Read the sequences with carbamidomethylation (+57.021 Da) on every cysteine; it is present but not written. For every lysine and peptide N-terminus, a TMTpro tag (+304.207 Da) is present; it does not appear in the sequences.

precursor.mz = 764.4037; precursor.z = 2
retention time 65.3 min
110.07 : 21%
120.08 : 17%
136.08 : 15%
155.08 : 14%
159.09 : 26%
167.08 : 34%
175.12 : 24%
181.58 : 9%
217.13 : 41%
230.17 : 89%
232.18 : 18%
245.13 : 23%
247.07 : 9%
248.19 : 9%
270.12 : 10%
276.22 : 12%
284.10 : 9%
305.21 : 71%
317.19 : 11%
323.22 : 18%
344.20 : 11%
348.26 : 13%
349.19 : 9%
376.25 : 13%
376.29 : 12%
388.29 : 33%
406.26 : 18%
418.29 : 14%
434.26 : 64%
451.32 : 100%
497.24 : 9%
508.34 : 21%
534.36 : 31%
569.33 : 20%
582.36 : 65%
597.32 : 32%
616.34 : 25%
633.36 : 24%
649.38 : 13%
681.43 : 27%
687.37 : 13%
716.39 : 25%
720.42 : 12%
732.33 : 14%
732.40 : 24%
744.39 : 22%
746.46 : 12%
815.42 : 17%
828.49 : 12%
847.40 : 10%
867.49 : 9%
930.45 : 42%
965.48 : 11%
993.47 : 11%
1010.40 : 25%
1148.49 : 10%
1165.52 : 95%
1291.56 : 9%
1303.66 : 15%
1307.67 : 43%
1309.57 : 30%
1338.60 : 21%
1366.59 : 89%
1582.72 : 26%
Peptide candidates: {"EYFADM(ox)K": "very strong"}
Mods: oxidation on M6
Formula: C57[13C]14H108N10[15N]4O20S
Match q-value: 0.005
From protein: DNA topoisomerase 2-alpha (Top2a, Q01320)
Location: 625-631
Protein's organism: Mus musculus
Measured neutral mass: 1526.793 Da
Order not fixed by the main ion series: none
Assigned peaks: imm(F) 120.08, imm(Y) 136.08, intact tag 305.21, a1 406.26, b1 434.26, y1 451.32, y2-CH4SO 534.36, a2 569.33, b2 597.32, y3-CH4SO 649.38, a3 716.39, y4-CH4SO 720.42, parent-CH4SO(2+) 732.40, b3 744.39, b4 815.42, y5-CH4SO 867.49, b5 930.45

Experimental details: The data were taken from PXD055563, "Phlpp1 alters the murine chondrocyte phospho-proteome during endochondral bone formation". The material is from Mus musculus. Sample conditions: material: chondrocytes; extract: total protein (unenriched); fraction: 01. Proteolysis was carried out with trypsin. MS used: Orbitrap Fusion Lumos.